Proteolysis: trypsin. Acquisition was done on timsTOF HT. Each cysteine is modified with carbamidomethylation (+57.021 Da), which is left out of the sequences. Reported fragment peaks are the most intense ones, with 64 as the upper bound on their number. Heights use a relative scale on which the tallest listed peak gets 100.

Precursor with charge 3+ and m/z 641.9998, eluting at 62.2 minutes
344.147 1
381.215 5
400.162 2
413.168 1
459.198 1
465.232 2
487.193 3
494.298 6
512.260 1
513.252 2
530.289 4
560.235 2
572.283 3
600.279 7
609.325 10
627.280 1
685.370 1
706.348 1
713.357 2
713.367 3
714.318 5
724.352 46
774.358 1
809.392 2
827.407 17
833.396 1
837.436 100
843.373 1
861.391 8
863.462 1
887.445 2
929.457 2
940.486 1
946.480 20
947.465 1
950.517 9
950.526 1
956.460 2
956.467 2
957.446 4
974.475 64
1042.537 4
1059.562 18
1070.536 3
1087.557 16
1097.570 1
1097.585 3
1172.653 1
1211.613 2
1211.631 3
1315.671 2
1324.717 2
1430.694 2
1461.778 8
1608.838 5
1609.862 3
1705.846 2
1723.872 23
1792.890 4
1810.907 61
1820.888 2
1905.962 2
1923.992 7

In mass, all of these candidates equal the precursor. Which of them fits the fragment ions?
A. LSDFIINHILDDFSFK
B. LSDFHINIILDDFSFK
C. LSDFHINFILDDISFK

The answer is C.

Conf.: firm, 99%
Peak annotations: 344.147 (int(LDD)); 381.215 (y3); 400.162 (int(DFH)); 487.193 (int(SDFH)); 494.298 (y4); 512.260 (int(FHIN)); 572.283 (a5); 600.279 (b5); 609.325 (y5); 685.370 (a6); 706.348 (y6-H2O); 713.357 (b6); 724.352 (y6); 809.392 (b7-H2O); 827.407 (b7); 837.436 (y7); 946.480 (a8); 950.517 (y8); 956.460 (b8-H2O); 957.446 (b8-NH3); 974.475 (b8); 1059.562 (a9); 1070.536 (b9-NH3); 1087.557 (b9); 1097.585 (y9); 1211.631 (y10); 1315.671 (b11); 1324.717 (y11); 1430.694 (b12); 1461.778 (y12); 1608.838 (y13); 1705.846 (y14-H2O); 1723.872 (y14); 1792.890 (y15-H2O); 1810.907 (y15); 1923.992 (precursor)